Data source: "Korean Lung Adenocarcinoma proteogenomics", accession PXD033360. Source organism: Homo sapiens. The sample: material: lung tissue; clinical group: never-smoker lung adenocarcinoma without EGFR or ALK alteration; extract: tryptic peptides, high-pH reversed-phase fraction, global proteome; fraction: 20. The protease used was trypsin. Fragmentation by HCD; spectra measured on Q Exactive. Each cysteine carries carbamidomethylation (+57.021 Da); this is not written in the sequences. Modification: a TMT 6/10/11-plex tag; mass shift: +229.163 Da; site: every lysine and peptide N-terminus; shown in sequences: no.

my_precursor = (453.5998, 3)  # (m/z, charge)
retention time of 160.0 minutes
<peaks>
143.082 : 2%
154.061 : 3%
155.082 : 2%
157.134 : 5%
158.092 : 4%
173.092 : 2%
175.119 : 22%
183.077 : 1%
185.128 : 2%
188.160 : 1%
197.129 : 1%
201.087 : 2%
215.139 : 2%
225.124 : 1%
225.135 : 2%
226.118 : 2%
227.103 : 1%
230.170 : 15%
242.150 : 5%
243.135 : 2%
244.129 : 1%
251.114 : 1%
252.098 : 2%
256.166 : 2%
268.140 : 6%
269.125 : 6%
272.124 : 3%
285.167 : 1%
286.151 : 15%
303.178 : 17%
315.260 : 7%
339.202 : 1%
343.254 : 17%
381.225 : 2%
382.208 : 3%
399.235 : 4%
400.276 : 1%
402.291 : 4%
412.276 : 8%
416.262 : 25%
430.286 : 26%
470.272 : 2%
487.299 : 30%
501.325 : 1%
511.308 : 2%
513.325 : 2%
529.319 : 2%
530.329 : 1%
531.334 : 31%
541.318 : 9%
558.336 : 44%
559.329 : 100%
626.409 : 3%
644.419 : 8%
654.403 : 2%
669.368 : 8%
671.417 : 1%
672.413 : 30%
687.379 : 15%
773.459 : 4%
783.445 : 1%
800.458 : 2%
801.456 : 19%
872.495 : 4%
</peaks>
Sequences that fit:
#1 LSELEAALQR	firm, 99%
PTMs: only the fixed ones
Theoretical neutral mass: 1357.7768 Da
Precursor error: +0.6 ppm
Bond coverage: 9 of 9
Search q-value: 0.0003
From protein: Keratin, type II cytoskeletal 8 (KRT8, P05787)
Residues: 353-362
Taxon: Homo sapiens
Measured neutral mass: 1357.778 Da
Fragment matches: int(AA) = 143.08, int(AL-CO) = 157.13, y1-NH3 = 158.09, int(EA-CO) = 173.09, y1 = 175.12, int(EA-H2O) = 183.08, int(AL) = 185.13, int(EA) = 201.09, int(EL-CO) = 215.14, int(EL-H2O) = 225.12, whole tag = 230.17, int(LQ) = 242.15, int(EL) = 243.14, int(AAL) = 256.17, int(EAA) = 272.12, y2-H2O = 285.17, y2-NH3 = 286.15, y2 = 303.18, a1 = 315.26, b1 = 343.25, y3-NH3 = 399.24, a2 = 402.29, b2-H2O = 412.28, y3 = 416.26, b2 = 430.29, y4-NH3 = 470.27, y4 = 487.30, a3 = 531.33, b3-H2O = 541.32, y5 = 558.34, b3 = 559.33, a4 = 644.42, b4-H2O = 654.40, y6-H2O = 669.37, b4 = 672.41, y6 = 687.38, a5 = 773.46, b5-H2O = 783.45, y7 = 800.46, b5 = 801.46, b6 = 872.50